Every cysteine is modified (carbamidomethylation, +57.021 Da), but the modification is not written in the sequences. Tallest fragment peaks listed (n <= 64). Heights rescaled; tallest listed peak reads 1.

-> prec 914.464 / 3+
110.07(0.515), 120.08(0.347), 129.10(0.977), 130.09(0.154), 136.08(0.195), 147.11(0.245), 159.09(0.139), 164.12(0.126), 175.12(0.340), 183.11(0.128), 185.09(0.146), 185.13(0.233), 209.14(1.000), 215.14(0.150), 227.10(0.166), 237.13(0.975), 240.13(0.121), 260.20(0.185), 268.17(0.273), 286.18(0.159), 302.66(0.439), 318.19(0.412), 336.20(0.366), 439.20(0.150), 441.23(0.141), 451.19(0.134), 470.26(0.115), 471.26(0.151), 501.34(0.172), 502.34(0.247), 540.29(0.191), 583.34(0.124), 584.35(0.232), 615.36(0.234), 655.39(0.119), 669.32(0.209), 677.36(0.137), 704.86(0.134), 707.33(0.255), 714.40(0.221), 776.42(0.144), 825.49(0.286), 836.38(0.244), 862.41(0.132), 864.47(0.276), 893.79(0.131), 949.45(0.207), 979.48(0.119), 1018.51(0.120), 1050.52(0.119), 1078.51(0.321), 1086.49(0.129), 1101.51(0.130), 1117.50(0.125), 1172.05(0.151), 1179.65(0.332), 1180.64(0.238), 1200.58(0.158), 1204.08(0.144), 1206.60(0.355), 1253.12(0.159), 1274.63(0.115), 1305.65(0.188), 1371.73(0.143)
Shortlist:
  HVVFGHVLEGM[Oxidation]DVVKELESQETSR (confidence 0.99)
Intensity explained: 44%; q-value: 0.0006; Protein: Peptidyl-prolyl cis-trans isomerase (LOC100838780, I1HEN6); Protein positions: 196-219; Taxon: Brachypodium distachyon
Matched peaks:
| m/z | ion |
|---|---|
| 110.07 | imm. H |
| 120.08 | imm. F |
| 175.12 | y1 |
| 209.14 | a2 |
| 237.13 | b2 |
| 318.19 | b3-H2O |
| 336.20 | b3 |
| 441.23 | VFGH internal |
| 540.29 | b5 |
| 669.32 | b12 2+ |
| 677.36 | b6 |
| 707.33 | y6 |
| 776.42 | b7 |
| 836.38 | y7 |
| 862.41 | y15 2+ |
| 949.45 | y8 |
| 1078.51 | y9 |
| 1206.60 | y10 |
| 1253.12 | y22 2+ |
| 1305.65 | y11 |

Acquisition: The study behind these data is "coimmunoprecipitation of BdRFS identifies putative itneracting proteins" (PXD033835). The sample originates from Brachypodium distachyon. Conditions of this sample: material: leaf; health: healthy; extract: co-immunoprecipitation eluate, in-gel trypsin digest. enzyme=trypsin. Instrument: Q Exactive HF, HCD.